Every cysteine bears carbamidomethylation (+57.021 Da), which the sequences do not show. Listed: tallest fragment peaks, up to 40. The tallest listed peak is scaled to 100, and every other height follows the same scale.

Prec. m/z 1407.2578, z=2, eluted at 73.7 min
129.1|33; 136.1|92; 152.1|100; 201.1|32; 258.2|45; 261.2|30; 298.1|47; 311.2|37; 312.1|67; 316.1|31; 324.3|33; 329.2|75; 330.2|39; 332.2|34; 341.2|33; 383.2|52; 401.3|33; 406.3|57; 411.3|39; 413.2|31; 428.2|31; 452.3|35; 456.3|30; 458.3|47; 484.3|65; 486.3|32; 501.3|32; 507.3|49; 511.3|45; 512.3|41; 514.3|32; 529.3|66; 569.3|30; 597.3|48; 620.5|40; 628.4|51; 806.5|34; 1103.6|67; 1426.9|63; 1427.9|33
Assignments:
y4+: 406.3
y5+: 507.3
y6+: 620.5
y7+: 806.5
y10+: 1103.6
y13+: 1426.9
b2+: 201.1
b3+: 329.2
b4+: 458.3
b5+: 529.3
b6+: 628.4
y1-H2O+: 129.1
b3-H2O+: 311.2
b3-NH3+: 312.1
b5-H2O+: 511.3
a5+: 501.3
y13+ 13C: 1427.9
Ranking:
1. SLQEAVM(ox)EEIIKPILPAEWLTSATK, 90%
Elemental formula: C127H209N29O40S; Calculated mass: 2812.4932 Da; Precursor error: +2.8 ppm; Intensity explained: 46%; Bond coverage: 11 of 24; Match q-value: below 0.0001; Protein: S-adenosylmethionine synthase (metK, P0A819); Residues: 198-222; Protein's organism: Escherichia coli; Order taken from the database: S1-L2, M7-K12, P13-L15, P16-E18, S22-K25

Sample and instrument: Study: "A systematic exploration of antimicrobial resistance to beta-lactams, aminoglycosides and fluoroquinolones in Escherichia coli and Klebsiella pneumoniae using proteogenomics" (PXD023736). This one is from Escherichia coli. The proteins underwent trypsin digestion. Data were collected with HCD fragmentation on Orbitrap Fusion Lumos. The fragment scans are low resolution (about ±0.5 m/z).